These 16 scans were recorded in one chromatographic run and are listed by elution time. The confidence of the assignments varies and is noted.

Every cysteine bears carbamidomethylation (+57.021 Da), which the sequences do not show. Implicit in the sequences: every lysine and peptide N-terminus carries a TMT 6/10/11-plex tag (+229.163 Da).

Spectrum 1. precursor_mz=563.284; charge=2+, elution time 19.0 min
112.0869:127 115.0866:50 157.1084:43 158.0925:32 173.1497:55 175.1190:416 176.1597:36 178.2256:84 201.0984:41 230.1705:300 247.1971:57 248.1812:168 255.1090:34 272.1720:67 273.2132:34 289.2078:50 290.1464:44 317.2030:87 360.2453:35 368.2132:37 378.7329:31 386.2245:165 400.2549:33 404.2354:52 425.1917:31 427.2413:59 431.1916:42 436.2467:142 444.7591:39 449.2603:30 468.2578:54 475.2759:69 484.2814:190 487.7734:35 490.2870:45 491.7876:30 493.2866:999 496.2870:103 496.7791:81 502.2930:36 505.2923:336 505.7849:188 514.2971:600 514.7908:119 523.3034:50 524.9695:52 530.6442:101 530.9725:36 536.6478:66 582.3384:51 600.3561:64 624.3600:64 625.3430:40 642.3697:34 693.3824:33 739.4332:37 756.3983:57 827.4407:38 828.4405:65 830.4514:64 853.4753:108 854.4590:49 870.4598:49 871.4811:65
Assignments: 112.09 (immonium R-NH3); 157.11 (y1-H2O); 158.09 (y1-NH3); 175.12 (y1); 230.17 (intact tag); 289.21 (a1); 290.15 (y2); 317.20 (b1); 386.22 (b2-H3PO4); 427.24 (b6-H3PO4++); 468.26 (int(PVRD)); 514.30 (prec-H3PO4++); 582.34 (b4-H3PO4); 624.36 (y5-H2O); 625.34 (y5-NH3); 642.37 (y5); 853.48 (b6-H3PO4)
Proposed peptide: SS[Phospho]PVRDR, near certain, 98%

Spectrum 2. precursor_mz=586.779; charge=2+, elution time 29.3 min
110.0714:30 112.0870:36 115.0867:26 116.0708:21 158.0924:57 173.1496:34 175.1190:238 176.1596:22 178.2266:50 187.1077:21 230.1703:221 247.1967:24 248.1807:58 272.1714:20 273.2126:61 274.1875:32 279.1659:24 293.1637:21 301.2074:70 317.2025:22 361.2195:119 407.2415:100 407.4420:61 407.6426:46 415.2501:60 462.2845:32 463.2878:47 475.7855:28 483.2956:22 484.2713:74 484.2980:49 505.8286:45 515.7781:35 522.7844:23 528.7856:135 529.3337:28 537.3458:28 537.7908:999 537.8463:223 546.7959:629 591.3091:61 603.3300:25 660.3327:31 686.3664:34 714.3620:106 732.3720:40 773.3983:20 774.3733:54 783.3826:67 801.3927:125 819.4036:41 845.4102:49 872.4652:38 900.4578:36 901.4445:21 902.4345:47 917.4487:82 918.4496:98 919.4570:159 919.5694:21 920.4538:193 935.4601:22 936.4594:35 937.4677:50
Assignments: 112.09 (immonium R-NH3); 158.09 (y1-NH3); 175.12 (y1); 230.17 (intact tag); 273.21 (a1); 274.19 (y2); 301.21 (b1); 361.22 (y3); 415.25 (b2); 484.27 (b3-H3PO4); 537.79 (prec-H3PO4++); 591.31 (y5); 660.33 (y6-H3PO4); 714.36 (b5-H3PO4); 774.37 (y7-H3PO4); 801.39 (b6-H3PO4); 900.46 (b7-H3PO4)
Proposed peptide: ANS[Phospho]TESVR, near certain, 98%

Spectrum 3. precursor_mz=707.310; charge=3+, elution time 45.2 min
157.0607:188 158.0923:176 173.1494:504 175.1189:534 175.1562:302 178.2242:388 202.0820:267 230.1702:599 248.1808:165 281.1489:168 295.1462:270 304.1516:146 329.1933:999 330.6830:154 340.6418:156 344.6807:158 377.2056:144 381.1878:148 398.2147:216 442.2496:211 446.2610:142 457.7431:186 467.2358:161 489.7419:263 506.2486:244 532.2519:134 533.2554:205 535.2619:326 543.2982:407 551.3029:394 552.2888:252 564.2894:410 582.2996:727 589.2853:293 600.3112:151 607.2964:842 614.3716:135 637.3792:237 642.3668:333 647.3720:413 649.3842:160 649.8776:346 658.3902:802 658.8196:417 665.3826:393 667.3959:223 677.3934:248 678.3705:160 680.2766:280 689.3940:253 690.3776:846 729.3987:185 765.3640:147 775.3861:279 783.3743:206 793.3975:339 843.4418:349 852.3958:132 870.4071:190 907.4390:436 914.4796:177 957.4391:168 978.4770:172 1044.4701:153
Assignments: 158.09 (y1-NH3); 175.12 (y1); 230.17 (intact tag); 329.19 (y3); 340.64 (y6++); 377.21 (b1); 398.21 (y4-H3PO4); 442.25 (b2-CH4SO); 506.25 (b2); 543.30 (b3-CH4SO); 582.30 (y6-H3PO4); 589.29 (b3-H2O); 607.30 (b3); 642.37 (b4-CH4SO); 680.28 (y6); 729.40 (b5-CH4SO); 775.39 (b5-H2O); 783.37 (y8-H3PO4); 793.40 (b5); 843.44 (b6-CH4SO); 870.41 (y9-H3PO4); 907.44 (b6); 914.48 (b7-CH4SO); 957.44 (y10-H3PO4); 978.48 (b7); 1044.47 (y11-H3PO4)
Proposed peptide: M[Oxidation]ETVSNASSSSNPSS[Phospho]PGR, very likely, 95%

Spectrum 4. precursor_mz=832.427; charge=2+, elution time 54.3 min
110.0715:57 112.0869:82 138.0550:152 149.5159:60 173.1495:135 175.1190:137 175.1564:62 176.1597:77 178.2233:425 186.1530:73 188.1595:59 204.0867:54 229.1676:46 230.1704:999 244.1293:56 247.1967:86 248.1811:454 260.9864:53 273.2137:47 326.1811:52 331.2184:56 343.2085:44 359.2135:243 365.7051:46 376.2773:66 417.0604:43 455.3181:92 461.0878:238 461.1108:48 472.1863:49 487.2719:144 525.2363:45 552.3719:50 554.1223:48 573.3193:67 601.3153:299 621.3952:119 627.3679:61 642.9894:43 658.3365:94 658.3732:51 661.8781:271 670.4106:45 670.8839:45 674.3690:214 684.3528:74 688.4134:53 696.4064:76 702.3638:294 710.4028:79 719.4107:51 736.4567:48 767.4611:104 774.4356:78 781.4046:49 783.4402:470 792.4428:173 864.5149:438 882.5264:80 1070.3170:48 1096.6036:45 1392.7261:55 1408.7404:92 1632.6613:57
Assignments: 230.17 (intact tag); 244.13 (y2); 331.22 (a1); 359.21 (b1); 487.27 (b2); 552.37 (int(PPK)); 573.32 (a3); 601.32 (b3); 627.37 (b7++); 661.88 (b8-H3PO4++); 670.41 (y4-H3PO4); 674.37 (a4); 684.35 (b4-H2O); 702.36 (b4); 710.40 (b9-H3PO4++); 767.46 (y5-H3PO4); 781.40 (b5-H2O); 783.44 (prec-H3PO4++); 864.51 (y6-H3PO4)
Proposed peptide: EQNTPPKS[Phospho]PQ, near certain, 99%

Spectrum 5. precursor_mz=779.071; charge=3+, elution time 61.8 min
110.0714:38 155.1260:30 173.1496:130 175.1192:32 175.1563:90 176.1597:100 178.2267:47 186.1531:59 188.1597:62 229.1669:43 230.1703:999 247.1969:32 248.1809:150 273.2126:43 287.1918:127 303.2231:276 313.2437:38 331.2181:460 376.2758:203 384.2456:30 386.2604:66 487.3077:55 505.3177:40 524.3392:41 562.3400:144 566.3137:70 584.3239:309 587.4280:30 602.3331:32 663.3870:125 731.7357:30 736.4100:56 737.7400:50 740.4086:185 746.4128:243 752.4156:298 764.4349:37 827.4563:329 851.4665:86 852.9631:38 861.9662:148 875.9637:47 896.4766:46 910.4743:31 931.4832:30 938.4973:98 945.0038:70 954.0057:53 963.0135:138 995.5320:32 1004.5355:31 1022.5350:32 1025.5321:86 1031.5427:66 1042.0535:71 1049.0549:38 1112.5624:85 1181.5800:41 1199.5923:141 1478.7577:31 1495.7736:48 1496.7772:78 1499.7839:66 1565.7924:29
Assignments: 230.17 (intact tag); 303.22 (a1); 331.22 (b1); 376.28 (y1); 487.31 (a3); 505.32 (y2); 562.34 (y3); 584.32 (b4-H3PO4); 663.39 (y4); 746.41 (prec-H3PO4+++); 764.43 (y5); 827.46 (y12++); 851.47 (y6); 861.97 (y13-H3PO4++); 931.48 (b15-H3PO4++); 938.50 (y7); 954.01 (y15-H3PO4++); 1025.53 (y8); 1112.56 (y9); 1181.58 (y10-H2O); 1199.59 (y10)
Proposed peptide: TPSS[Phospho]PKSSSSSTTGEK, very likely, 90%

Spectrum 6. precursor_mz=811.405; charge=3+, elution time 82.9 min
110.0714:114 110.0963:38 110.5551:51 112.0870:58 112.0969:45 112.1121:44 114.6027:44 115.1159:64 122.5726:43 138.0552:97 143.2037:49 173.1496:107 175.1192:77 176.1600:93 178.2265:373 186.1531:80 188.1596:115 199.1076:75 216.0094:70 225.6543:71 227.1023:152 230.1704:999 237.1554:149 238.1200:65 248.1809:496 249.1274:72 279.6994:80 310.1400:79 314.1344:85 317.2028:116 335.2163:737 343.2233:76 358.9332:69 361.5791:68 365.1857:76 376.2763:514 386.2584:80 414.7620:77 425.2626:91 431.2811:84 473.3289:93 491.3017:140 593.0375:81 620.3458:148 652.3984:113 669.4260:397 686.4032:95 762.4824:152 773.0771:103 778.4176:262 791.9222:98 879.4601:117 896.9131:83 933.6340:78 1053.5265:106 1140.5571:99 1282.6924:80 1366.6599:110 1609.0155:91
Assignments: 112.09 (immonium R-NH3); 230.17 (intact tag); 237.16 (b2++); 314.13 (int(PES)); 317.20 (b1); 335.22 (b4-H3PO4++); 376.28 (y1); 491.30 (y2); 620.35 (y3); 669.43 (b4-H3PO4); 778.42 (y5); 879.46 (y6); 1053.53 (y8); 1140.56 (y9); 1366.66 (y11)
Proposed peptide: SRLT[Phospho]PTTPESSSTGTEDK, near certain, 98%

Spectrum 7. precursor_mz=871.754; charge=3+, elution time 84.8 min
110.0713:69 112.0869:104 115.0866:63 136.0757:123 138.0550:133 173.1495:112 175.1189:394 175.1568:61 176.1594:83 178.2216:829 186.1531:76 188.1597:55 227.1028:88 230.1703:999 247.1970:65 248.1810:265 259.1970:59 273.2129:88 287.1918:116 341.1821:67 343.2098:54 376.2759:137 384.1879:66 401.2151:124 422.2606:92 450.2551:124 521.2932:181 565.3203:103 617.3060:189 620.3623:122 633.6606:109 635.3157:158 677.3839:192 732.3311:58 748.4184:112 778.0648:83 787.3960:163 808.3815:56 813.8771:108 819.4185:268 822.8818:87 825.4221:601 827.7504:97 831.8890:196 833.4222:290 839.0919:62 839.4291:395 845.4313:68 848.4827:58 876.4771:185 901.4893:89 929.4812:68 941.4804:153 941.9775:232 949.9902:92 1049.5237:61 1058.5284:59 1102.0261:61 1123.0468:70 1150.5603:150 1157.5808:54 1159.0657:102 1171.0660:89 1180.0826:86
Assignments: 112.09 (immonium R-NH3); 136.08 (immonium Y); 175.12 (y1); 230.17 (intact tag); 259.20 (a1); 287.19 (b1); 384.19 (y3-NH3); 401.22 (y3); 422.26 (a2); 450.26 (b2); 521.29 (b3); 565.32 (b9++); 617.31 (y5-H3PO4); 620.36 (b4); 677.38 (b5); 732.33 (y6-H3PO4); 748.42 (b6); 839.09 (prec-H3PO4+++); 848.48 (a7); 876.48 (b7); 941.48 (b16-NH3++); 941.98 (b16-NH3++ isotope); 949.99 (b16++)
Proposed peptide: GYAVGAQPRPSANREDFS[Phospho]PER, near certain, 98%

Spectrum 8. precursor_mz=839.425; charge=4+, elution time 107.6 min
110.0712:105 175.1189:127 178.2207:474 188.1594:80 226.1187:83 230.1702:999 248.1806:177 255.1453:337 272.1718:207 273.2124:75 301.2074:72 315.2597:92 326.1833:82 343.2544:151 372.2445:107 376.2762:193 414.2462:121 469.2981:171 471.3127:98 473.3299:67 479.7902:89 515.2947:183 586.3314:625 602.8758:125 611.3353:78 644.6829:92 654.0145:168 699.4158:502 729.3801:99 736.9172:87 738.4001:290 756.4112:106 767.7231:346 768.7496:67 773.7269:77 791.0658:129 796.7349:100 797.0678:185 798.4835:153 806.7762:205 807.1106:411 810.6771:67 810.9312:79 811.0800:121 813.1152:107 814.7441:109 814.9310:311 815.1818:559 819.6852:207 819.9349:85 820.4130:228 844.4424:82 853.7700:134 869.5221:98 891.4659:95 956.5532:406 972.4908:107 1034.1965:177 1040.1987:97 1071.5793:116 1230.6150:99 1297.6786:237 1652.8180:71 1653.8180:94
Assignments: 110.07 (immonium H); 175.12 (y1); 230.17 (intact tag); 255.15 (y2-NH3); 272.17 (y2); 315.26 (a1); 326.18 (y3-NH3); 343.25 (b1); 414.25 (y4); 469.30 (b3-H3PO4); 515.29 (y5); 586.33 (y6); 699.42 (y7); 738.40 (b6-H3PO4); 798.48 (y8); 814.93 (prec-H3PO4++++); 815.18 (prec-H3PO4++++ isotope); 869.52 (y9); 891.47 (b12-H2O++); 956.55 (y10); 1071.58 (y11); 1297.68 (y13); 1652.82 (y16); 1653.82 (y16 isotope)
Proposed peptide: LGS[Phospho]GPDSEHRKPEEPEDSAVIATAAPR, likely, 80%; alternatively LGSGPDS[Phospho]EHRKPEEPEDSAVIATAAPR, long shot, 15%
The peaks do not settle the modification site.

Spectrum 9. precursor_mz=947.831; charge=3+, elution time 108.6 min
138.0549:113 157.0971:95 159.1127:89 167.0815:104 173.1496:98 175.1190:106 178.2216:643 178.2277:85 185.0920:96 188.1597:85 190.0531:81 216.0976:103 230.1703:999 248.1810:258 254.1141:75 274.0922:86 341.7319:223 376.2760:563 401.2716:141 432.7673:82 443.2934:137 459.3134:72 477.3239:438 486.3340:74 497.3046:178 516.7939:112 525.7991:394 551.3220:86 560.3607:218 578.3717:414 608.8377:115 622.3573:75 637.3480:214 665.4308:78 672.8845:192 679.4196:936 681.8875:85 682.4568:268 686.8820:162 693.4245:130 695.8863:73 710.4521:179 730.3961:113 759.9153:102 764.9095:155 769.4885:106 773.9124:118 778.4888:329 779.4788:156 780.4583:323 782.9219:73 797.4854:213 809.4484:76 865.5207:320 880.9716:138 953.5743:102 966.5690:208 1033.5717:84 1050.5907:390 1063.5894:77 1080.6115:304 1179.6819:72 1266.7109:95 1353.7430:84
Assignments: 157.10 (int(GV)); 167.08 (int(SP-H2O)); 185.09 (int(SP)); 216.10 (int(NT)); 230.17 (intact tag); 376.28 (y1); 443.29 (b2); 459.31 (y2-H2O); 477.32 (y2); 486.33 (a3); 497.30 (b3-NH3); 525.80 (b9-H3PO4++); 560.36 (y3-H2O); 578.37 (y3); 679.42 (y4); 682.46 (a5); 693.42 (b5-NH3); 695.89 (b13-H3PO4++); 710.45 (b5); 769.49 (a6); 778.49 (y5); 779.48 (b6-H2O); 780.46 (b6-NH3); 782.92 (b15-H3PO4++); 797.49 (b6); 865.52 (y6); 966.57 (y7); 1050.59 (b9-H3PO4); 1063.59 (y8-NH3); 1080.61 (y8); 1179.68 (y9); 1266.71 (y10); 1353.74 (y11)
Proposed peptide: GRAPVSPSS[Phospho]PSGVSSVNTSVTTTK, very likely, 85%; alternatively GRAPVSPS[Phospho]SPSGVSSVNTSVTTTK, long shot, 10%
The peaks do not settle the modification site.

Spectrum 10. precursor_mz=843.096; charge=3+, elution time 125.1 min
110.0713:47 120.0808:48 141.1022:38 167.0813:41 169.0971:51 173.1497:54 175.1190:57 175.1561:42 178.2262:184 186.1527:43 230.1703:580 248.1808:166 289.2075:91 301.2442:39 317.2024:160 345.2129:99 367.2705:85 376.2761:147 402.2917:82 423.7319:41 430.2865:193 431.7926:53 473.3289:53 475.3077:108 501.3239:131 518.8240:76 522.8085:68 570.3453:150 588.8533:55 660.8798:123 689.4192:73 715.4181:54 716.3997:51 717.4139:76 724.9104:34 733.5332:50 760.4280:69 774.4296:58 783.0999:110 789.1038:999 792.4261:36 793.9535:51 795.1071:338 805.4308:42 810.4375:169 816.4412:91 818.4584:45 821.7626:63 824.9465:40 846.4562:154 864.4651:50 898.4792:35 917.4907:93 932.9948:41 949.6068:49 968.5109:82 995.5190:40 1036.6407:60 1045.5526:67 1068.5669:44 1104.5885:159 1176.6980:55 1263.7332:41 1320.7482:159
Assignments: 120.08 (immonium F); 230.17 (intact tag); 289.21 (a1); 317.20 (b1); 367.27 (y2++); 376.28 (y1); 402.29 (a2); 430.29 (b2); 431.79 (y3++); 473.33 (a3); 475.31 (y4++); 501.32 (b3); 518.82 (y5++); 570.35 (b4-H3PO4); 717.41 (b5-H3PO4); 733.53 (y2); 760.43 (y11-CH4SO++); 792.43 (y11++); 810.44 (prec-H3PO4+++); 821.76 (prec-CH4SO+++); 846.46 (b6-H3PO4); 917.49 (b7-H3PO4); 949.61 (y4); 1036.64 (y5); 1045.55 (b8-H3PO4); 1176.70 (y7-CH4SO); 1263.73 (y8-CH4SO); 1320.75 (y9-CH4SO)
Proposed peptide: SLAS[Phospho]FEAQGSGM[Oxidation]SSEKK, near certain, 99%

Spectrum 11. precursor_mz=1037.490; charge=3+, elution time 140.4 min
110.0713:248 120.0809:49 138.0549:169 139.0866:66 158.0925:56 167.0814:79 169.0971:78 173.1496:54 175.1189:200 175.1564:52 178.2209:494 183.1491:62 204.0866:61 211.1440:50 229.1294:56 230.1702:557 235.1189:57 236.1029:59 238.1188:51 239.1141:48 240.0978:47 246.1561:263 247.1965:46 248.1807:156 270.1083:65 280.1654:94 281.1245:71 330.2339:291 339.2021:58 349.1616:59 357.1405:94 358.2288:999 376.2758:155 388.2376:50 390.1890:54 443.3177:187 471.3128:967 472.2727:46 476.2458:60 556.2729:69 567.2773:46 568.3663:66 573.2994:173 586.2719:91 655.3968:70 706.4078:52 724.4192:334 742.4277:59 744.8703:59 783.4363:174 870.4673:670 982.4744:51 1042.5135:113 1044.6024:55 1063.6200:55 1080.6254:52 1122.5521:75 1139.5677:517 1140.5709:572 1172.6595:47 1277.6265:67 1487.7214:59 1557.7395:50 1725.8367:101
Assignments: 110.07 (immonium H); 158.09 (y1-NH3); 169.10 (int(PA)); 175.12 (y1); 183.15 (int(IP-CO)); 211.14 (int(IP)); 229.13 (y2-NH3); 230.17 (intact tag); 235.12 (int(HP)); 246.16 (y2); 270.11 (int(PGD)); 330.23 (a1); 339.20 (int(PLQ)); 349.16 (int(PNH)); 357.14 (int(PGDS)); 358.23 (b1); 443.32 (a2); 471.31 (b2); 476.25 (y4); 556.27 (y5-NH3); 567.28 (int(PGDSPL)); 568.37 (b3); 573.30 (y5); 655.40 (b4); 724.42 (b5-H3PO4); 783.44 (y7); 870.47 (y8); 1042.51 (y10); 1122.55 (y11-NH3); 1139.57 (y11); 1140.57 (y11 isotope); 1487.72 (y14)
Proposed peptide: QIPSS[Phospho]PLQQPAS[Phospho]PNHPGDSPLPTEAR, near certain, 98%

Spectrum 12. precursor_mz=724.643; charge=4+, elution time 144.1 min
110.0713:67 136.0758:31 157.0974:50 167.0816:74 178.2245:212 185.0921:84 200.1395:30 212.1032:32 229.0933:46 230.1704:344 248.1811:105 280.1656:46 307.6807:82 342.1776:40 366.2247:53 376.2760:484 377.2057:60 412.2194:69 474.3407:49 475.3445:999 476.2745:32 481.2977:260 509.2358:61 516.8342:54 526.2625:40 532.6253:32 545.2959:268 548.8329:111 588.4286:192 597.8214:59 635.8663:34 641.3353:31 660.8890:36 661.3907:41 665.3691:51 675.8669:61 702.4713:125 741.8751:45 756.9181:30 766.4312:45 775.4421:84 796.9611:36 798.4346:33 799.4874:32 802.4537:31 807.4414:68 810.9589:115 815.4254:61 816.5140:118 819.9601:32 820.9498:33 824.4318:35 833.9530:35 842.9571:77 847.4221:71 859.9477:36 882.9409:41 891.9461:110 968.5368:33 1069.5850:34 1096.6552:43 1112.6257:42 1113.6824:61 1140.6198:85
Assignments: 157.10 (int(PS-CO)); 167.08 (int(PS-H2O)); 185.09 (int(PS)); 229.09 (int(NN)); 230.17 (intact tag); 342.18 (int(LNN)); 376.28 (y1); 377.21 (b1); 412.22 (int(PSLN)); 475.34 (y2); 476.27 (b2); 526.26 (int(PSLNN)); 545.30 (b3-H3PO4); 548.83 (b6-H3PO4++); 588.43 (y3); 597.82 (b6++); 635.87 (b8-H3PO4++); 641.34 (b7++); 702.47 (y4); 741.88 (b9++); 756.92 (b10-H3PO4++); 799.49 (y5-NH3); 807.44 (y18+++); 816.51 (y5); 842.96 (b12-H3PO4++); 847.42 (b11-H2O++); 882.94 (b12-H2O++); 891.95 (b12++); 1096.66 (b6-H3PO4); 1113.68 (y8)
Proposed peptide: M[Oxidation]VS[Phospho]PPKSSNQTAPSLNNIVK, near certain, 99%

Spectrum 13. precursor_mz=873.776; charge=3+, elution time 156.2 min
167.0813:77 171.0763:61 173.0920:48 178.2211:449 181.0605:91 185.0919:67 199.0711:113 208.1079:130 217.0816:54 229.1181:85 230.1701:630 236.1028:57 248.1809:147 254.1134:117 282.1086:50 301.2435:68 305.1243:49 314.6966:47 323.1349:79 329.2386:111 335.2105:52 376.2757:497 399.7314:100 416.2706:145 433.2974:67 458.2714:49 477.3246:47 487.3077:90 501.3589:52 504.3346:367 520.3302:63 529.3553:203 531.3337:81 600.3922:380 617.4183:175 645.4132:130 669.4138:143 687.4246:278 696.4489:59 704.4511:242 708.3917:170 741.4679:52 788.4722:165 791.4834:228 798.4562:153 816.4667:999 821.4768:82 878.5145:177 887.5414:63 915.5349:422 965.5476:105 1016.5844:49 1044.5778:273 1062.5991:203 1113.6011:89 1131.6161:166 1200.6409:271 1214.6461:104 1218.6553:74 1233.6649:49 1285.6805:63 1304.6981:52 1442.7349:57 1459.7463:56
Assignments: 167.08 (int(PS-H2O)); 173.09 (int(TA)); 185.09 (int(PS)); 199.07 (int(SE-H2O)); 217.08 (int(SE)); 229.12 (int(EV)); 230.17 (intact tag); 301.24 (a1); 329.24 (b1); 376.28 (y1); 416.27 (b2); 487.31 (y2-NH3); 501.36 (a3); 504.33 (y2); 529.36 (b3); 600.39 (b4); 617.42 (y3); 669.41 (b5-H2O); 687.42 (b5); 704.45 (y4); 788.47 (a6); 791.48 (y5); 798.46 (b6-H2O); 816.47 (b6); 878.51 (y6); 887.54 (a7); 915.53 (b7); 965.55 (y7); 1016.58 (a8); 1044.58 (b8); 1062.60 (y8); 1113.60 (b9-H2O); 1131.62 (b9); 1214.65 (b10-H2O); 1218.66 (y10-H3PO4); 1285.68 (b11-H2O); 1459.75 (b13-H3PO4)
Proposed peptide: VSIASEVESTASS[Phospho]PSSSSLQK, likely, 75%; alternatively VSIASEVESTAS[Phospho]SPSSSSLQK, long shot, 15%
The peaks do not settle the modification site.

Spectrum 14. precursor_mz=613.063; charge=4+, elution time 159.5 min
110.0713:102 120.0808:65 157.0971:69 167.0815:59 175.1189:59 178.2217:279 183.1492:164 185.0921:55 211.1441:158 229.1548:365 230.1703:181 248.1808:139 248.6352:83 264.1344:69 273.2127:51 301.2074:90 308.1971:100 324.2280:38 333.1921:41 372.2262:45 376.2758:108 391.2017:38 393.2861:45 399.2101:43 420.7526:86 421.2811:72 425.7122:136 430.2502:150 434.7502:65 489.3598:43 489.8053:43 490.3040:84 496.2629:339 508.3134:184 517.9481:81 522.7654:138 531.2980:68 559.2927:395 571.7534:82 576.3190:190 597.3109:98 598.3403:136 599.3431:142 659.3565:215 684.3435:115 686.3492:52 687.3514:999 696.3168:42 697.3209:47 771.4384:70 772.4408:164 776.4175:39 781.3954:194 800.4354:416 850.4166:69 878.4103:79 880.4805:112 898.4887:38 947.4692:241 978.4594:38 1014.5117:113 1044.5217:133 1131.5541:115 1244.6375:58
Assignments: 110.07 (immonium H); 157.10 (int(SP-CO)); 167.08 (int(SP-H2O)); 175.12 (y1); 183.15 (int(LP-CO)); 185.09 (int(SP)); 211.14 (int(LP)); 230.17 (intact tag); 248.64 (y4++); 273.21 (a1); 301.21 (b1); 308.20 (int(LPP)); 324.23 (int(PLL)); 391.20 (y7++); 399.21 (y3); 421.28 (int(LPPL)); 425.71 (y8-H3PO4++); 430.25 (b2); 496.26 (y4); 508.31 (int(PPLLS)); 522.77 (y10-H3PO4++); 531.30 (a3); 559.29 (b3); 571.75 (y10++); 597.31 (y5); 659.36 (a4); 684.34 (y6); 687.35 (b4); 772.44 (a5); 776.42 (y15-H3PO4++); 781.40 (y7); 800.44 (b5); 850.42 (y8-H3PO4); 947.47 (y9-H3PO4); 1044.52 (y10-H3PO4); 1131.55 (y11-H3PO4); 1244.64 (y12-H3PO4)
Proposed peptide: AEEQLPPLLSPPS[Phospho]PSTPHSR, near certain, 99%

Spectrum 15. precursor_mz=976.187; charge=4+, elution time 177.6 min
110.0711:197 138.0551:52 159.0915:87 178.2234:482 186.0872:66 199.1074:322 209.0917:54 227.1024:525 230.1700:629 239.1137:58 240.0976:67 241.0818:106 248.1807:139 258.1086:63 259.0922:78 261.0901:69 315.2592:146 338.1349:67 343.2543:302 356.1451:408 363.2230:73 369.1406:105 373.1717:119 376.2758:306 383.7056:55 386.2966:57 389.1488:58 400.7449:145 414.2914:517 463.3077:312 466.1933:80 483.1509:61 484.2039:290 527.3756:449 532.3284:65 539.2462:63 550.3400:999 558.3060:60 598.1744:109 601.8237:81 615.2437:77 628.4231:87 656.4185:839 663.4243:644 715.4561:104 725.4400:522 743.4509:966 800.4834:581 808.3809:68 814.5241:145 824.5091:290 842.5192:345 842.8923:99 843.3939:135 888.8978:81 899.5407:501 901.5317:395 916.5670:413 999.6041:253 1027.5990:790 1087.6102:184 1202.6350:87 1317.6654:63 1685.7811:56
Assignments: 110.07 (immonium H); 159.09 (immonium W); 186.09 (int(GQ)); 199.11 (int(PE-CO)); 209.09 (int(PE-H2O)); 227.10 (int(PE)); 230.17 (intact tag); 239.11 (int(TH)); 240.10 (int(EQ-H2O)); 241.08 (int(EE-H2O)); 258.11 (int(EQ)); 259.09 (int(EE)); 261.09 (int(ME)); 315.26 (a1); 338.13 (int(PEE-H2O)); 343.25 (b1); 356.15 (int(PEE)); 373.17 (int(ESVG)); 376.28 (y1); 386.30 (a2); 389.15 (int(EQM)); 400.74 (y5++); 414.29 (b2); 463.31 (y2); 484.20 (int(QPEE)); 527.38 (b3); 532.33 (y3-H2O); 550.34 (y3); 601.82 (y8++); 615.24 (int(PEEQM)); 628.42 (a4); 656.42 (b4); 663.42 (y4); 715.46 (a5); 725.44 (b5-H2O); 743.45 (b5); 800.48 (y5); 808.38 (y13-H3PO4++); 814.52 (a6); 824.51 (b6-H2O); 842.52 (b6); 899.54 (b7); 901.53 (y6); 999.60 (a8); 1027.60 (b8); 1087.61 (y7); 1202.64 (y8); 1317.67 (y9)
Proposed peptide: IALESVGQPEEQMESGNCS[Phospho]GGDDDWTHLSSK, likely, 75%; alternatively IALESVGQPEEQMES[Phospho]GNCSGGDDDWTHLSSK, long shot, 20%
The peaks do not settle the modification site.

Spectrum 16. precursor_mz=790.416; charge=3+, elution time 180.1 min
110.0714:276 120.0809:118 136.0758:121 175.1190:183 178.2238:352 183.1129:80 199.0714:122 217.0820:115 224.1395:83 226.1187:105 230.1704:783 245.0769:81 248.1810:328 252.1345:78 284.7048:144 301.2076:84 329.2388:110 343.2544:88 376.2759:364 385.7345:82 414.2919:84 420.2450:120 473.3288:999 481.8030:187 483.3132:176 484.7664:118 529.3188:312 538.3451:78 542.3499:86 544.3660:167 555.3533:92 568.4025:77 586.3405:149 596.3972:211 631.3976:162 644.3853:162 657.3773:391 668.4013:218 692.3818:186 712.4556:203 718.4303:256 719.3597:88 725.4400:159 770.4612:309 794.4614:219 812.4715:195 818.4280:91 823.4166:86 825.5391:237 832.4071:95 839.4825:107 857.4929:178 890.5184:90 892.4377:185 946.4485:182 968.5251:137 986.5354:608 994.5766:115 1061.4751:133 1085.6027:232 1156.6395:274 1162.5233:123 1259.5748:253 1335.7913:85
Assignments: 230.17 (intact tag); 329.24 (b1); 376.28 (y1); 473.33 (y2); 544.37 (y3); 586.34 (b3); 631.40 (y4); 657.38 (b4); 718.43 (y5); 770.46 (b5); 839.48 (b6-H2O); 857.49 (b6); 968.53 (b7-H2O); 986.54 (b7); 1085.60 (b8); 1156.64 (b9)
Proposed peptide: VEQALSEVASS[Phospho]LQSSAPK, likely, 65%; alternatively VEQALSEVAS[Phospho]SLQSSAPK, long shot, 30%
The peaks do not settle the modification site.

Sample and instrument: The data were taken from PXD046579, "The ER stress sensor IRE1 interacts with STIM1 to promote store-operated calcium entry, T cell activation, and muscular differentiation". The material is from Mus musculus. Phosphoproteomic comparison of IRE1 knockout mouse embryonic fibroblasts with knockout cells re-expressing HA-tagged IRE1, grown in 25 mM glucose medium. Biological replicates of both genotypes were TMT-labelled, pooled and analysed in a single multiplexed run after phosphopeptide enrichment. Experimental condition: strain: mouse embryonic fibroblasts; material: cells; medium: 25 mM glucose medium; extract: Fe-NTA phosphopeptide enrichment; mixed genotypes: IRE1 knockout and IRE1 knockout with IRE1-HA re-expression. The protein sample was treated with trypsin for digestion. Fragment spectra were generated by HCD and measured on Orbitrap Fusion Lumos.